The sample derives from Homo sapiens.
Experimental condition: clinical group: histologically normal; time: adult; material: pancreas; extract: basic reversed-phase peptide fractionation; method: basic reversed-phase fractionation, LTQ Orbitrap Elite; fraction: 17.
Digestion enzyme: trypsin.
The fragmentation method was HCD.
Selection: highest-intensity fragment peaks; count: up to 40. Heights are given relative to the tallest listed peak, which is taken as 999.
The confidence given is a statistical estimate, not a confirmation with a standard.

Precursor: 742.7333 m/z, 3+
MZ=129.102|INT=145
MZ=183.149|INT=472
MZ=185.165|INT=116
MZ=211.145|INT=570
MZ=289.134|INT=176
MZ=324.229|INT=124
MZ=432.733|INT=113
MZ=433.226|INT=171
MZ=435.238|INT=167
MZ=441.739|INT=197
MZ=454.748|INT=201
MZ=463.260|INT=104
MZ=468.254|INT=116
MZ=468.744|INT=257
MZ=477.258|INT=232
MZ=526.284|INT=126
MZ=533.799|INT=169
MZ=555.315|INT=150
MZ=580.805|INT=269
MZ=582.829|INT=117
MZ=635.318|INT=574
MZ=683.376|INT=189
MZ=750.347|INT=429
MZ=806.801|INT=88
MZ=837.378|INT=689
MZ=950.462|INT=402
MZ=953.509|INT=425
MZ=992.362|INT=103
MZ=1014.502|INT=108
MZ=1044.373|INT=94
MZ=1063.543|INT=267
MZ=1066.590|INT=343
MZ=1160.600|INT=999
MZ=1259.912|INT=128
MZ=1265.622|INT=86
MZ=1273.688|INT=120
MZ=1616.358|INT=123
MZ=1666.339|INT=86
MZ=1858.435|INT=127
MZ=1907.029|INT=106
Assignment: TPDKLQQAALPLLSN[Deamidated]AEC[Carbamidomethyl]KK, 0.99
Mods: deamidation on N15 and carbamidomethylation on C18; Elemental formula: C96H164N26O32S; Precursor error: +2.5 ppm; Backbone bonds with an ion: 11 of 19; Measured neutral mass: 2225.178 Da
Fragment matches: y3 at 435.238, y5 at 635.318, y6 at 750.347, y7 at 837.378, y8 at 950.462, y9 at 1063.543, y10 at 1160.600, y10(2+) at 580.805, y11 at 1273.688, b5 at 555.315, b6 at 683.376, b8(2+) at 441.739, b9 at 953.509, b9(2+) at 477.258, b10 at 1066.590, b10(2+) at 533.799, y1-18 at 129.102, b8-18(2+) at 432.733, b8-17(2+) at 433.226, b9-18(2+) at 468.254, b9-17(2+) at 468.744, internal LP-28 at 183.149, internal LP at 211.145, internal C[Carbamidomethyl]K at 289.134, internal LPL at 324.229